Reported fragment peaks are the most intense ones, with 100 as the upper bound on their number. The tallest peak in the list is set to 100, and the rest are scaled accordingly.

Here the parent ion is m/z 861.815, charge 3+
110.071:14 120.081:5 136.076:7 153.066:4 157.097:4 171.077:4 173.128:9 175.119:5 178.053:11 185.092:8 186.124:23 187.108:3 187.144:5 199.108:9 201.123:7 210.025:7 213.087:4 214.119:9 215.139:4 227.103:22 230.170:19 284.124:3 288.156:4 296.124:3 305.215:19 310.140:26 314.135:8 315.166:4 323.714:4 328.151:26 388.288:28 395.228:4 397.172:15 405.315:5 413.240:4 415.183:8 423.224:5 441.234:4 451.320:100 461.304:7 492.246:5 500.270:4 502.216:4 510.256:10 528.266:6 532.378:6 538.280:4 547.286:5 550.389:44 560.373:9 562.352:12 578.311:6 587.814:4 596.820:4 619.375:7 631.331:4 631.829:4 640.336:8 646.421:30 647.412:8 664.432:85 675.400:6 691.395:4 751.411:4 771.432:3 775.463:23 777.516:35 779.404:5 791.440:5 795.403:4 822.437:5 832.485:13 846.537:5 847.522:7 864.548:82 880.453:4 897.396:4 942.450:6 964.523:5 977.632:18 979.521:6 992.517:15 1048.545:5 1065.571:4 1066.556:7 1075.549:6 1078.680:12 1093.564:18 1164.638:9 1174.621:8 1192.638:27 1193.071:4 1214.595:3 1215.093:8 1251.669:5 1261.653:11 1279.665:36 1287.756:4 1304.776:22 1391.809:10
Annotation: {"451.320": "y1 +K(tmtpro)", "550.389": "y2 +V", "664.432": "y3 +N", "777.516": "y4 +L", "864.548": "y5 +S", "977.632": "y6 +I", "1078.680": "y7 +T", "1304.776": "y9 +PE", "1391.809": "y10 +S", "214.119": "b2 +NV", "646.421": "b3 +K(tmtpro)", "323.714": "b3 2+", "775.463": "b4 +E", "832.485": "b5 +G", "992.517": "b6 +C(cam)", "1093.564": "b7 +T", "547.286": "b7 2+", "1192.638": "b8 +V", "596.820": "b8 2+", "1279.665": "b9 +S", "640.336": "b9 2+", "532.378": "y2-H2O", "846.537": "y5-H2O", "847.522": "y5-NH3", "1287.756": "y9-NH3", "1075.549": "b7-H2O", "538.280": "b7-H2O 2+", "1174.621": "b8-H2O", "587.814": "b8-H2O 2+", "1261.653": "b9-H2O", "631.331": "b9-H2O 2+", "631.829": "b9-NH3 2+", "186.124": "a2", "964.523": "a6", "1065.571": "a7", "1164.638": "a8", "1251.669": "a9", "157.097": "internal SP-CO", "173.128": "internal TV-CO", "185.092": "internal SP", "187.108": "internal VS", "187.144": "internal TI-CO", "199.108": "internal PE-CO", "201.123": "internal TV", "215.139": "internal TI", "227.103": "internal PE", "288.156": "internal TVS", "296.124": "internal SPE-H2O", "310.140": "internal PET-H2O", "314.135": "internal SPE", "315.166": "internal SLN", "328.151": "internal PET", "415.183": "internal SPET", "441.234": "internal PETI", "528.266": "internal PETIS", "562.352": "internal K(tmtpro)E", "619.375": "internal K(tmtpro)EG", "779.404": "internal K(tmtpro)EGC(cam)", "305.215": "tag ion"}
Possible identities:
* NVK(tmtpro)EGC(cam)TVSPETISLNVK(tmtpro)	0.99
Elemental formula: C99[13C]14H193N25[15N]4O36S; Monoisotopic mass: 2582.4235 Da; Bond coverage: 15 of 17; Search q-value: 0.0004

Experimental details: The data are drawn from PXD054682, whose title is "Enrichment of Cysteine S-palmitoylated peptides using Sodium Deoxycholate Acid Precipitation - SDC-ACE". Organisms in this study: Acyrthosiphon pisum and Mus musculus. Sample details: material: tissue membrane protein fraction (pooled TMT mix of six tissues); tmt channels: kidney, heart, brain, liver, brown adipose tissue, white adipose tissue (2 replicates each), tissue mixture; extract: SDC-ACE enriched de-palmitoylated peptides; method: TMTpro labelling, high pH RP fractionation, Orbitrap Exploris 480, HCD; fraction: high pH fraction 05. Protease used: trypsin. Fragmentation type: HCD.